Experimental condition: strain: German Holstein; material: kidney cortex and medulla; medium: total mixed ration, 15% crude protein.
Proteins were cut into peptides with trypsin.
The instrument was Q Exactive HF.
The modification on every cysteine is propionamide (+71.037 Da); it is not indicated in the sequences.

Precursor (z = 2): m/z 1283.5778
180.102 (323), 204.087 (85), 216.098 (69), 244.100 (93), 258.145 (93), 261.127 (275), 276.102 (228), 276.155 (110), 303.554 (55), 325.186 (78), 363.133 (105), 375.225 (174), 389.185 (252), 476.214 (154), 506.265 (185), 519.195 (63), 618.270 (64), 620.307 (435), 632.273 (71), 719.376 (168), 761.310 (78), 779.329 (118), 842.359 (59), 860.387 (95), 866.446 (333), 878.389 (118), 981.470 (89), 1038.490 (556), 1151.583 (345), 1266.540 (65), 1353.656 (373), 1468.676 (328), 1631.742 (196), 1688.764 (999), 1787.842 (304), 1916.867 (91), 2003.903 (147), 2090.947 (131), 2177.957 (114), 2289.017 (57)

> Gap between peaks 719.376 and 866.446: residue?
Measured gap 147.070 versus residue mass 147.068: a match to phenylalanine (F).

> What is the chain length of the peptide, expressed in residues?
A total of 23 residues.

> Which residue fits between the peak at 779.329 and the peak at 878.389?
The gap equals 99.060 and corresponds to valine (V), which has a residue mass of 99.068.

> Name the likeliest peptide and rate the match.
IM[+15.9949]QSSSEVGYDAMLGDFVNMVEK
Posterior probability: 0.99
Not ruled out: none

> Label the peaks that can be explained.
ion	m/z
y15	1688.764
y9	1038.490
y5	620.307
y12	1353.656
y10	1151.583
y7	866.446
y13	1468.676
y16	1787.842
b2	261.127
b3	389.185
int(M[+15.9949]Q)	276.102
y14	1631.742
y4	506.265
y3	375.225
y6	719.376
b4	476.214
y18	2003.903
y19	2090.947
b7	779.329
b8	878.389
y20	2177.957
y2	276.155
int(M[+15.9949]QS)	363.133
b8-H2O	860.387
y2-H2O	258.145
y17	1916.867
y8	981.470
b7-H2O	761.310
b3-CH4SO	325.186
b6-H2O	632.273
int(QS)	216.098
b12-H2O	1266.540
y21-NH3	2289.017

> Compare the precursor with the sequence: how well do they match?
That is an error of -1.0 ppm, since the calculated m/z is 1283.5791.